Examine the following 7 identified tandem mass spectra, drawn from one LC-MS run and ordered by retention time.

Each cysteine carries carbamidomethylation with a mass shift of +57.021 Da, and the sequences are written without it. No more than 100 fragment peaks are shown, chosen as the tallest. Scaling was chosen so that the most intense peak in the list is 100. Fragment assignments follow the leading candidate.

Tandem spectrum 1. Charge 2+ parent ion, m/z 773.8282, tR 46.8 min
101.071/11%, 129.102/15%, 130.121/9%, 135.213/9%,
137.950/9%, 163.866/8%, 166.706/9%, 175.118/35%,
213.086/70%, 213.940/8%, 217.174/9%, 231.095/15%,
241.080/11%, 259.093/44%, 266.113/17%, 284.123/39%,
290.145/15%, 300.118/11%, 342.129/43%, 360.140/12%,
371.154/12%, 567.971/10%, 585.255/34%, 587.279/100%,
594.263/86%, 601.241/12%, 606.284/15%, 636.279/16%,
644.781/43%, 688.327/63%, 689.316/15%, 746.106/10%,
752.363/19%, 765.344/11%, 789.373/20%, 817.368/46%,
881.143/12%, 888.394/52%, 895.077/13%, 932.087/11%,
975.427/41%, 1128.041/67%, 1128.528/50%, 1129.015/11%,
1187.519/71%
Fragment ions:
mz,ion
175.12,y_1 +R
290.15,y_2 +D
587.28,y_5 +PAE
688.33,y_6 +T
817.37,y_7 +E
888.39,y_8 +A
975.43,y_9 +S
1187.52,y_11 +PD
594.26,y_11^2
644.78,y_12^2 +T
259.09,b_2 +EE
360.14,b_3 +T
585.26,y_11-H2O^2
636.28,y_12-NH3^2
241.08,b_2-H2O
342.13,b_3-H2O
231.10,a_2
213.09,PD internal
300.12,PDS internal
371.15,PDSA internal
Leading candidate: EETPDSAETPAEDR
Confidence: secure, 99%
PTMs: none
Calculated mass: 1545.6431 Da
Precursor error: -0.8 ppm
Bonds covered: 9 of 13
Protein: Lysine-specific demethylase hairless (HR, O43593)
Position in protein: 734-747
Protein's organism: Homo sapiens
Order taken from the database: P4-D5, P10-E12

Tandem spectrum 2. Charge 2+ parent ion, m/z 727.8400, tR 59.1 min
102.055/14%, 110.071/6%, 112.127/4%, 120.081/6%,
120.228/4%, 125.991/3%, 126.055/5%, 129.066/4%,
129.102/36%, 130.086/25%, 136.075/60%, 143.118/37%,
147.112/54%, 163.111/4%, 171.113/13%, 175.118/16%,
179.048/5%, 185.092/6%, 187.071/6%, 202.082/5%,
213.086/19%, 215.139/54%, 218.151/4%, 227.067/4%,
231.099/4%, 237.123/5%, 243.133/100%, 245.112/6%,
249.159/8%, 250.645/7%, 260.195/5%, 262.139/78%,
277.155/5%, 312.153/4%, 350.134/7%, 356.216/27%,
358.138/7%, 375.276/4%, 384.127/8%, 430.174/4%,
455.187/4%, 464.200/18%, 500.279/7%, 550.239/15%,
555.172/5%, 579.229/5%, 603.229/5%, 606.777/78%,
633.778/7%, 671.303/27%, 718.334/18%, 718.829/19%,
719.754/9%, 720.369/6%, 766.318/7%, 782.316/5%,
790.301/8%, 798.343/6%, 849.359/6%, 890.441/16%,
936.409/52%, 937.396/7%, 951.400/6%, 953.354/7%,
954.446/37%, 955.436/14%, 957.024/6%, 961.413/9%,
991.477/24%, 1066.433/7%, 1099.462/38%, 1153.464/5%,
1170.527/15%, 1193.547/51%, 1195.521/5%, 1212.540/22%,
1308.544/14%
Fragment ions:
mz,ion
147.11,y_1 +K
262.14,y_2 +D
464.20,y_4 +SD
579.23,y_5 +D
849.36,y_7 +NR
936.41,y_8 +S
1099.46,y_9 +Y
550.24,y_9^2
1212.54,y_10 +L
606.78,y_10^2
671.30,y_11^2 +E
243.13,b_2 +LE
356.22,b_3 +L
720.37,b_6 +YSN
991.48,b_8 +RD
1193.55,b_10 +SD
129.10,y_1-H2O
130.09,y_1-NH3
245.11,y_2-NH3
1195.52,y_10-NH3
215.14,a_2
718.83,precursor-H2O^2
202.08,SN internal
249.16,LY-CO internal
277.16,LY internal
102.06,immonium E
136.08,immonium Y
Leading candidate: LELYSNRDSDDK
Confidence: secure, 99%
PTMs: none
Calculated mass: 1453.6685 Da
Precursor error: -2.1 ppm
Bonds covered: 10 of 11
Protein: Transmembrane 9 superfamily member 4 (TM9SF4, Q92544)
Position in protein: 144-155
Protein's organism: Homo sapiens
Order taken from the database: S9-D10

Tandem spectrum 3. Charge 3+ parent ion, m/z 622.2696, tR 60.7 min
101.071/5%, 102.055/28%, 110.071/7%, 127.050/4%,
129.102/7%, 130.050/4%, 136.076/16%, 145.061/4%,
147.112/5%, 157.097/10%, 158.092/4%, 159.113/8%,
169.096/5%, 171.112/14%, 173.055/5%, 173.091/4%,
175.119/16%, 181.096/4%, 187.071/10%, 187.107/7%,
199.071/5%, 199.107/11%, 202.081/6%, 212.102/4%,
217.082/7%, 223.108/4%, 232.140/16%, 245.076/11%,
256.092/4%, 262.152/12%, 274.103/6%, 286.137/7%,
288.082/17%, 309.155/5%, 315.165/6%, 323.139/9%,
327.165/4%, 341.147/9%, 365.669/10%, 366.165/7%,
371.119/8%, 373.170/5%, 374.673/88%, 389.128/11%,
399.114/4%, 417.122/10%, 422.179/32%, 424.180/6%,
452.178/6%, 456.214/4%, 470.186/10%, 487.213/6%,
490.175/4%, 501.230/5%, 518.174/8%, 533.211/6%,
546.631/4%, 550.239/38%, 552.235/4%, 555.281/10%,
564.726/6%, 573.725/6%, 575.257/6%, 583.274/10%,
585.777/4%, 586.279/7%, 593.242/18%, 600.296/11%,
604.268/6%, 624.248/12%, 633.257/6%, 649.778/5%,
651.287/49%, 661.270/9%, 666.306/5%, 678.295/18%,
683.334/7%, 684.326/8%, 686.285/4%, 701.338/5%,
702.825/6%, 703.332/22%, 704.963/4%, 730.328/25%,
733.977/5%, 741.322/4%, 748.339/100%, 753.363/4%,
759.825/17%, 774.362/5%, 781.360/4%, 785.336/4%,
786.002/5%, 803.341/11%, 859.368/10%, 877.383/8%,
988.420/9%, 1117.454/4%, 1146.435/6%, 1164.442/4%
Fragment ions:
mz,ion
175.12,y_1 +R
262.15,y_2 +S
422.18,y_3 +C
550.24,y_4 +Q
651.29,y_5 +T
748.34,y_6 +P
374.67,y_6^2
877.38,y_7 +E
1164.44,y_10 +N[Deamidated]GD
633.26,y_11^2 +T
157.10,b_2 +VG
286.14,b_3 +E
373.17,b_4 +S
487.21,b_5 +N
600.30,b_6 +L
701.34,b_7 +T
988.42,b_10 +N[Deamidated]GD
1117.45,b_11 +E
158.09,y_1-NH3
533.21,y_4-NH3
730.33,y_6-H2O
365.67,y_6-H2O^2
366.17,y_6-NH3^2
859.37,y_7-H2O
1146.44,y_10-H2O
573.73,y_10-H2O^2
624.25,y_11-H2O^2
470.19,b_5-NH3
583.27,b_6-NH3
683.33,b_7-H2O
684.33,b_7-NH3
129.10,a_2
145.06,N[Deamidated]G-CO internal
171.11,PT-CO internal
173.06,N[Deamidated]G internal
181.10,PT-H2O internal
187.07,GE internal
199.07,ES-H2O internal
199.11,PT internal
202.08,SN internal
217.08,ES internal
245.08,DE internal
256.09,GES-H2O internal
274.10,GES internal
288.08,N[Deamidated]GD internal
309.16,PTQ-H2O internal
315.17,SNL internal
327.17,PTQ internal
389.13,TN[Deamidated]GD internal
417.12,N[Deamidated]GDE internal
101.07,immonium Q
102.06,immonium E
Leading candidate: VGESNLTN[Deamidated]GDEPTQCSR
Confidence: secure, 99%
PTMs: deamidation on N8
Calculated mass: 1863.7905 Da
Precursor error: -1.9 ppm
Bonds covered: 13 of 16
Protein: MMS19 nucleotide excision repair protein homolog (MMS19, Q96T76)
Position in protein: 535-551
Protein's organism: Homo sapiens
Order taken from the database: V1-G2, N8-D10

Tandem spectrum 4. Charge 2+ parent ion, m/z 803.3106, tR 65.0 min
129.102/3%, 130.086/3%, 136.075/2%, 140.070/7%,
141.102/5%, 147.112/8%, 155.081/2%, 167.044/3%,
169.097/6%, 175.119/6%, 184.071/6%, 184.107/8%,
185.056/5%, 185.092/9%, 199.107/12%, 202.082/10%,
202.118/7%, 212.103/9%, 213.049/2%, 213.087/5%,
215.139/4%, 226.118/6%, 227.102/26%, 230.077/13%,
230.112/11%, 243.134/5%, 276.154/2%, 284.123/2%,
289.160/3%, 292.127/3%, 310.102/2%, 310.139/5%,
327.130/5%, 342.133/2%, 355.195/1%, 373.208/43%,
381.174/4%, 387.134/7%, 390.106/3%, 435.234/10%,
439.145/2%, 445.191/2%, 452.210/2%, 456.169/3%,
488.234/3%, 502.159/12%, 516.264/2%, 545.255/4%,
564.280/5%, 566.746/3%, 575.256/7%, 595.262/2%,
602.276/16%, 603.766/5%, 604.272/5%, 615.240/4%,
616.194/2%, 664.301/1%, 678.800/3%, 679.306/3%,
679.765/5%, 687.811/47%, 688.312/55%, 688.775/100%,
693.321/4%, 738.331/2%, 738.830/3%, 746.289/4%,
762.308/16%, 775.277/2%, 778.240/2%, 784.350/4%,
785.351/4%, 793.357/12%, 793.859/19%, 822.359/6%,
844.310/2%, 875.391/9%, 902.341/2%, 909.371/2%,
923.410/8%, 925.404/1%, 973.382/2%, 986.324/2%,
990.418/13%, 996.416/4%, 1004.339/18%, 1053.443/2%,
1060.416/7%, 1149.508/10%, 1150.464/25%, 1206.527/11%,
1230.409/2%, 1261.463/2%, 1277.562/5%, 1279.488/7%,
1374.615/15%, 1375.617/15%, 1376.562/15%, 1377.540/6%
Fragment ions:
mz,ion
147.11,y_1 +K
276.15,y_2 +E
373.21,y_3 +P
488.23,y_4 +D
545.26,y_5 +G
602.28,y_6 +G
762.31,y_7 +C
875.39,y_8 +L
990.42,y_9 +D
1279.49,y_11 +EC
688.78,y_12^2 +P
746.29,y_13^2 +D
230.08,b_2 +ND
327.13,b_3 +P
456.17,b_4 +E
844.31,b_7 +CDL
1004.34,b_8 +C
129.10,y_1-H2O
130.09,y_1-NH3
355.20,y_3-H2O
973.38,y_9-NH3
679.77,y_12-H2O^2
213.05,b_2-NH3
310.10,b_3-NH3
439.15,b_4-NH3
986.32,b_8-H2O
202.08,a_2
185.09,DP-CO internal
199.11,PE-CO internal
213.09,DP internal
227.10,PE internal
387.13,PEC internal
390.11,CGGD internal
502.16,DPEC internal
615.24,PECDL internal
775.28,PECDLC internal
Leading candidate: NDPECDLCGGDPEK
Confidence: secure, 99%
PTMs: only the fixed ones
Calculated mass: 1604.6083 Da
Precursor error: -1.0 ppm
Bonds covered: 13 of 13
Protein: E3 ubiquitin-protein ligase UHRF2 (UHRF2, Q96PU4)
Position in protein: 327-340
Protein's organism: Homo sapiens
Order taken from the database: none

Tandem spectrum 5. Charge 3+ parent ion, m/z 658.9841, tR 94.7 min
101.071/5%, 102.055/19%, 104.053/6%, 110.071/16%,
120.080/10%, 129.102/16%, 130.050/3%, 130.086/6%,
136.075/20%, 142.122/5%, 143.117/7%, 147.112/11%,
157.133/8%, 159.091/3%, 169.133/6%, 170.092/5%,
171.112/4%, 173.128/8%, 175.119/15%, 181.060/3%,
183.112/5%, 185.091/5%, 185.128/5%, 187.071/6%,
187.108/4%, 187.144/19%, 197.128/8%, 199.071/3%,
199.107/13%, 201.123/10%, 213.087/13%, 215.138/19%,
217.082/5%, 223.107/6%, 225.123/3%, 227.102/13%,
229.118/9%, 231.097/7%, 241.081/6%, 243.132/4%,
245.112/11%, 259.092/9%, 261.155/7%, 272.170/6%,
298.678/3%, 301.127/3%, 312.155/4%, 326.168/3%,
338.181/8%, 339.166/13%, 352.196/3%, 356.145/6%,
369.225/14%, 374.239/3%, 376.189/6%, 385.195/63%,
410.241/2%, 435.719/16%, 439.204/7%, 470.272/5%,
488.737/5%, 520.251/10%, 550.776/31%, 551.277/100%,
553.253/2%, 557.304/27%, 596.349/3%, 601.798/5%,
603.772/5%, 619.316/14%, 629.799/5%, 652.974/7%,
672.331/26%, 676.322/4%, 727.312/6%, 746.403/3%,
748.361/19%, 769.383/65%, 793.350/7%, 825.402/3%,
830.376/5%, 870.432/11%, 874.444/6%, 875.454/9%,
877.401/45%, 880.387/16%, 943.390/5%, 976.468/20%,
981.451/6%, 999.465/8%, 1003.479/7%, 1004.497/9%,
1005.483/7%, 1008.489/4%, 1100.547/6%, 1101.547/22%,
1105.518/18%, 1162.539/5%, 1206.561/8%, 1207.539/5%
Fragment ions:
mz,ion
175.12,y_1 +R
272.17,y_2 +P
369.23,y_3 +P
470.27,y_4 +T
557.30,y_5 +S
672.33,y_6 +N[Deamidated]
769.38,y_7 +P
385.20,y_7^2
870.43,y_8 +T
435.72,y_8^2
999.47,y_9 +E
520.25,b_4
619.32,b_5 +V
748.36,b_6 +E
877.40,b_7 +E
439.20,b_7^2
976.47,b_8 +V
488.74,b_8^2
1105.52,b_9 +E
1206.56,b_10 +T
352.20,y_3-NH3
376.19,y_7-H2O^2
652.97,precursor-H2O^3
102.06,immonium E
120.08,immonium F
Leading candidate: RSFEVEEVETPN[Deamidated]STPPR
Confidence: secure, 99%
PTMs: deamidation on N12
Calculated mass: 1973.9330 Da
Precursor error: -1.3 ppm
Bonds covered: 13 of 16
Protein: Septin-9 (SEPTIN9, Q9UHD8)
Position in protein: 29-45
Protein's organism: Homo sapiens
Order taken from the database: R1-E4

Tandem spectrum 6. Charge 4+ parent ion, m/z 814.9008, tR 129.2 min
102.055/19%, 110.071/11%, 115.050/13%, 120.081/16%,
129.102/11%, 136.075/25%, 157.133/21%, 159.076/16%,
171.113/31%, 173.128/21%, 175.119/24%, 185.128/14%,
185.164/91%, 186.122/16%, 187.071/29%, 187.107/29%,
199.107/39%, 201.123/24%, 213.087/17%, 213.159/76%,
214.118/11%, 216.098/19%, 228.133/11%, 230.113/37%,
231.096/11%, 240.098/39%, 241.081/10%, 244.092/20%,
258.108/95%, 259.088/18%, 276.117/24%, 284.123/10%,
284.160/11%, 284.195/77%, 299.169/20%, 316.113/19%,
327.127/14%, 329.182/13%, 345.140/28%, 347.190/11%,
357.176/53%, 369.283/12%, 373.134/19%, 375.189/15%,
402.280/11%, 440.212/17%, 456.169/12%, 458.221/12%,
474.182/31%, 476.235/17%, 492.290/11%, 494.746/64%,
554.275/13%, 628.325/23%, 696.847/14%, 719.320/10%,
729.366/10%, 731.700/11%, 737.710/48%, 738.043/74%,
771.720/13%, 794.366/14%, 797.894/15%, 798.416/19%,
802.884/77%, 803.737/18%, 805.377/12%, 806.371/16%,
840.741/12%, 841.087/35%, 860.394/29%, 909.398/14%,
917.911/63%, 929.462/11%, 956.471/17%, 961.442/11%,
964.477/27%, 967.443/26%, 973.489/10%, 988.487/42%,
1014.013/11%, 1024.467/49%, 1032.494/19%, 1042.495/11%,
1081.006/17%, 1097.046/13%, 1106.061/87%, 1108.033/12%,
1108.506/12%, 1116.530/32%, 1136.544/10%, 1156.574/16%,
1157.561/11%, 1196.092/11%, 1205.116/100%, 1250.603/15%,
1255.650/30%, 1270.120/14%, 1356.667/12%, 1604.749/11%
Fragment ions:
mz,ion
988.49,y_8
494.75,y_8^2
1255.65,y_11 +PGL
628.33,y_11^2
1356.67,y_12 +T
729.37,y_13^2 +T
797.89,y_14^2 +H
964.48,y_17^2 +AYV
1014.01,y_18^2 +V
1106.06,y_20^2 +PS
737.71,y_20^3
1156.57,y_21^2 +T
1205.12,y_22^2 +P
803.74,y_22^3
276.12,b_3 +SST
375.19,b_4 +V
476.24,b_5 +T
719.32,b_8 +GGE
129.10,y_1-H2O
1097.05,y_20-H2O^2
1196.09,y_22-H2O^2
258.11,b_3-H2O
357.18,b_4-H2O
458.22,b_5-H2O
347.19,a_4
216.10,TGG internal
244.09,GGE internal
284.16,PSV internal
316.11,GEE internal
345.14,TGGE internal
373.13,GGEE internal
102.06,immonium E
110.07,immonium H
136.08,immonium Y
738.04,y_20^3 iso1
Leading candidate: SSTVTGGEEPTPSVAYVHTTPGLPSGWEERK
Confidence: probable, 90%
PTMs: none
Calculated mass: 3255.5684 Da
Precursor error: +1.7 ppm
Bonds covered: 14 of 30
Protein: E3 ubiquitin-protein ligase NEDD4-like (NEDD4L, Q96PU5)
Position in protein: 365-395
Protein's organism: Homo sapiens
Order taken from the database: S1-T3, G6-E8, P12-S13, A15-V17, P21-L23, P24-K31

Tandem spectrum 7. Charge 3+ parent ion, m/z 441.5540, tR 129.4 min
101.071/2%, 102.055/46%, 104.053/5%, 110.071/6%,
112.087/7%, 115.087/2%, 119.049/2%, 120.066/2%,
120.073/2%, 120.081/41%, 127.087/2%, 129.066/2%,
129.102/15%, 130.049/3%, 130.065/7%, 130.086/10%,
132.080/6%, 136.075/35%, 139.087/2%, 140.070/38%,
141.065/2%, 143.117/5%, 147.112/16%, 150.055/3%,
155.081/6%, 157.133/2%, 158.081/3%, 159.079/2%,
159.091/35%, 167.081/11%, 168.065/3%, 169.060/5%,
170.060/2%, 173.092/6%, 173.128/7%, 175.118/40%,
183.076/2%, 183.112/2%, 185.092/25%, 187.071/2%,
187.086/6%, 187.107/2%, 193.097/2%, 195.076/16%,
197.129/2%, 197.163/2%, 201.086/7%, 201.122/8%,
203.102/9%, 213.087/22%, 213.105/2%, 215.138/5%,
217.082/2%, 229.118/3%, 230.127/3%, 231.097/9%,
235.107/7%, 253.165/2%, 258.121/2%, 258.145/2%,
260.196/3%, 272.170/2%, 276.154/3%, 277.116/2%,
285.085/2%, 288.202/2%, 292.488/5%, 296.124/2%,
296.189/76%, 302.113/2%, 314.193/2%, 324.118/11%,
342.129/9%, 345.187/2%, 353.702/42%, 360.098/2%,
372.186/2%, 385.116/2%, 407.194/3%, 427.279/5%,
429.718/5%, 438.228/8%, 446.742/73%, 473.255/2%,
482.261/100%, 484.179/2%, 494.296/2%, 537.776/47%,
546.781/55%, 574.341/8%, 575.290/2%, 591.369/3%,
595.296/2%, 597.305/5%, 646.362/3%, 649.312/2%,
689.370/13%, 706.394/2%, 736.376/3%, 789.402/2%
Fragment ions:
mz,ion
175.12,y_1 +R
591.37,y_4 +FLR
296.19,y_4^2
706.39,y_5 +D
353.70,y_5^2
446.74,y_6^2 +W
482.26,y_7^2 +A
546.78,y_8^2 +E
597.31,y_9^2 +T
231.10,b_2 +ET
314.19,y_2-NH3
427.28,y_3-NH3
574.34,y_4-NH3
689.37,y_5-NH3
345.19,y_5-NH3^2
438.23,y_6-NH3^2
473.26,y_7-H2O^2
537.78,y_8-H2O^2
213.09,b_2-H2O
342.13,b_3-H2O
102.06,a_1
203.10,a_2
173.09,EA-CO internal
183.08,EA-H2O internal
201.09,EA internal
230.13,AW-CO internal
258.12,AW internal
302.11,WD internal
112.09,immonium R-NH3
120.08,immonium F
159.09,immonium W
Leading candidate: ETEAWDFLRR
Confidence: secure, 99%
PTMs: none
Calculated mass: 1321.6415 Da
Precursor error: -1.0 ppm
Bonds covered: 7 of 9
Protein: Non-structural maintenance of chromosomes element 3 homolog (NSMCE3, Q96MG7)
Position in protein: 195-204
Protein's organism: Homo sapiens
Order taken from the database: F7-R9

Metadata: Sample from Homo sapiens. Conditions of this sample: material: colorectal tissue, microdissected cells (FFPE); clinical group: adenoma. The peptides come from proteins digested with trypsin. Fragmentation was done with HCD.